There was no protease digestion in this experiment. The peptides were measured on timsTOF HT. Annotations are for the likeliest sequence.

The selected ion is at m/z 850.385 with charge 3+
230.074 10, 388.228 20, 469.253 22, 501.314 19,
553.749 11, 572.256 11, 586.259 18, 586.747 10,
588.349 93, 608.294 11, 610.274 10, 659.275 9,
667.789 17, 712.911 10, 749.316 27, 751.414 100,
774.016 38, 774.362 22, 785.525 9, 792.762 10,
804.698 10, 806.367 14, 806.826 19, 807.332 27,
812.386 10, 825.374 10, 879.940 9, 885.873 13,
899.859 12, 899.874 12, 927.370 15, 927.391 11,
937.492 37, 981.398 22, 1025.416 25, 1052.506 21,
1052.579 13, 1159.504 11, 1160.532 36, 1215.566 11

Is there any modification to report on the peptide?
No, none to report.

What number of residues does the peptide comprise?
Residues: 21.

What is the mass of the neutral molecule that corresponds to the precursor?
It comes to 2548.133 Da, via (m/z − 1.00728) × 3.

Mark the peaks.
388.228 y4; 501.314 y5 +L; 588.349 y6 +S; 751.414 y7 +Y; 937.492 y8 +W; 469.253 y8 2+; 1052.506 y9 +D; 1215.566 y10 +Y; 608.294 y10 2+; 1160.532 y19 2+; 230.074 b2 +ND; 927.370 b8; 586.259 b10 2+ +PF; 667.789 b11 2+ +Y; 749.316 b12 2+ +Y; 806.826 b13 2+ +D; 899.874 b14 2+ +W; 981.398 b15 2+ +Y; 1159.504 b18 2+ +SLR; 659.275 b11-NH3 2+; 807.332 b13 2+ isotope

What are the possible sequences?
NDPENKNDPFYYDWYSLRVGG (confidence 99%)

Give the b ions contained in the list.
b2, b8, b10, b11, b12, b13, b14, b15 and b18.

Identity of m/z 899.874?
At m/z 899.874 the ion is b14 2+, which denotes the first 14 residues (NDPENKNDPFYYDW), charge 2+.